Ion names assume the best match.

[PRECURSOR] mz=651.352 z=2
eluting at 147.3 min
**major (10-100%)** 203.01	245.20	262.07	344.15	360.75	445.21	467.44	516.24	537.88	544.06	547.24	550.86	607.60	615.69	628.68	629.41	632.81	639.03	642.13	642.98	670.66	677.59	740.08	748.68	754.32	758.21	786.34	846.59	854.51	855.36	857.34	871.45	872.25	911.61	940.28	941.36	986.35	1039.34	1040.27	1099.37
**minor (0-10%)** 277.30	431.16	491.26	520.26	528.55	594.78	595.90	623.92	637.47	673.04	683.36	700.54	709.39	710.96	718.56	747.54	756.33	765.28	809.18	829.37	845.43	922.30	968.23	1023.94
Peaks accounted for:
203.01 b2
344.15 y2
431.16 b4
445.21 y3
516.24 y4
544.06 b5
629.41 y5
642.13 parent-H2O 2+
758.21 y6
786.34 b7
857.34 b8
871.45 y7
872.25 y7 M+1
940.28 b9-H2O
941.36 b9-H2O M+1
986.35 y8
1099.37 y9
Rank 1: MALDIEIATYR(+6.02) (prob. 0.99)
Calculated mass: 1300.6793 Da | Intensity explained: 43% | Backbone bonds with an ion: 8 of 10 | Observed mass: 1300.689 Da

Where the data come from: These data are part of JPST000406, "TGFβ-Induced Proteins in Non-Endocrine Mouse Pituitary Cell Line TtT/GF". Organism of origin: Mus musculus. Recorded for this sample: strain: TtT/GF; material: cultured cells; silac mix: vehicle (light) and SB431542 TGFβ receptor I inhibitor (heavy); fraction: fraction 3. The sample was digested using trypsin. Tandem mass spectra were obtained on LTQ Orbitrap. Low-resolution MS/MS; allow 0.5 m/z on fragment masses.